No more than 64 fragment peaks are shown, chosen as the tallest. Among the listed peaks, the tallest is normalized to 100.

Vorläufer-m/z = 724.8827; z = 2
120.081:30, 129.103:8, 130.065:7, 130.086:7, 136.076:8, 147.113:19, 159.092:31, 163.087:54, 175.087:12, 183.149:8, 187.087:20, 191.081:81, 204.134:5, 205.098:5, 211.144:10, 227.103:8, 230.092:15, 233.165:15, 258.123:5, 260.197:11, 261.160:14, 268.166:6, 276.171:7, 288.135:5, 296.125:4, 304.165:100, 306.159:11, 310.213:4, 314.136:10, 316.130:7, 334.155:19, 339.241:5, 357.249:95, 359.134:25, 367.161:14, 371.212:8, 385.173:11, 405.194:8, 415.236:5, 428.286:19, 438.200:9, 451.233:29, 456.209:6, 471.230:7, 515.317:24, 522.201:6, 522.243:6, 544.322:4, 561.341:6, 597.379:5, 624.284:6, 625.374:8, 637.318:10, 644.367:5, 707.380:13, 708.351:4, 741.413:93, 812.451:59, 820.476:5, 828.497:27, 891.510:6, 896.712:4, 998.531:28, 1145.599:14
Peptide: [Carbamyl]-FIFWAPESAPLK (confident, 99%)
Mods: carbamylation on the N-terminus | Error: +0.6 ppm | Share of listed intensity explained: 77% | Observed mass: 1447.751 Da | Residues the ladder does not order: none
Marked peaks:
| m/z | ion |
|---|---|
| 147.113 | y1 |
| 260.197 | y2 |
| 357.249 | y3 |
| 428.286 | y4 |
| 515.317 | y5 |
| 644.367 | y6 |
| 741.413 | y7 |
| 371.212 | y7++ |
| 812.451 | y8 |
| 998.531 | y9 |
| 1145.599 | y10 |
| 191.081 | b1 |
| 304.165 | b2 |
| 451.233 | b3 |
| 637.318 | b4 |
| 708.351 | b5 |
| 129.103 | y1-H2O |
| 130.086 | y1-NH3 |
| 339.241 | y3-H2O |
| 163.087 | a1 |
| 276.171 | a2 |
| 183.149 | internal-PL-CO |
| 211.144 | internal-PL |
| 227.103 | internal-PE |
| 233.165 | internal-IF-CO |
| 258.123 | internal-WA |
| 261.160 | internal-IF |
| 296.125 | internal-PES-H2O |
| 306.159 | internal-FW-CO |
| 314.136 | internal-PES |
| 334.155 | internal-FW |
| 385.173 | internal-APES |
| 405.194 | internal-FWA |
| 120.081 | F immonium |
| 159.092 | W immonium |

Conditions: organism=Homo sapiens. The sample: clinical group: histologically normal; time: adult; material: monocytes; extract: basic reversed-phase peptide fractionation; method: basic reversed-phase fractionation, LTQ Orbitrap Elite; fraction: 06. MS/MS fragmentation: HCD.